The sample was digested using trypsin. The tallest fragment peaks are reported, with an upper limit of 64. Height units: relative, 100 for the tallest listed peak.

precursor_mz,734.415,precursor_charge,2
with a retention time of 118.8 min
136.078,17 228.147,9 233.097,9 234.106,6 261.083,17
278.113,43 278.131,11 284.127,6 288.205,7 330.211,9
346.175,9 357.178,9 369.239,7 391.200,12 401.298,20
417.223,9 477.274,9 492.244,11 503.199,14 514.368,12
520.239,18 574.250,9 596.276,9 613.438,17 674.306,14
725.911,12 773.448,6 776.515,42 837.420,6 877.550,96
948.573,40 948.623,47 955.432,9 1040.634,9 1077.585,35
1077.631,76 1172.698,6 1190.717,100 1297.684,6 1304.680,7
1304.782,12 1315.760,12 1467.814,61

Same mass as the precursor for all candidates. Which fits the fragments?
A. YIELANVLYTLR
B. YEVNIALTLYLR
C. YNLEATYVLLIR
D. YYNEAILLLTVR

C; YNLEATYVLLIR. For the b and y ions, the match counts are 2 for A, 2 for B, 12 for C and 1 for D.

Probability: 0.99
Peak labels: imm Y = 136.078, b2-17 = 261.083, b2 = 278.113, y2 = 288.205, int(NLE) = 357.178, b3 = 391.200, int(TYVL) = 477.274, a4 = 492.244, y4 = 514.368, b4 = 520.239, b5-17 = 574.250, y5 = 613.438, b6-18 = 674.306, precursor-17(2+) = 725.911, y6 = 776.515, y7 = 877.550, y8 = 948.573, y9 = 1077.631, y10-18 = 1172.698, y10 = 1190.717, y11 = 1304.782, precursor = 1467.814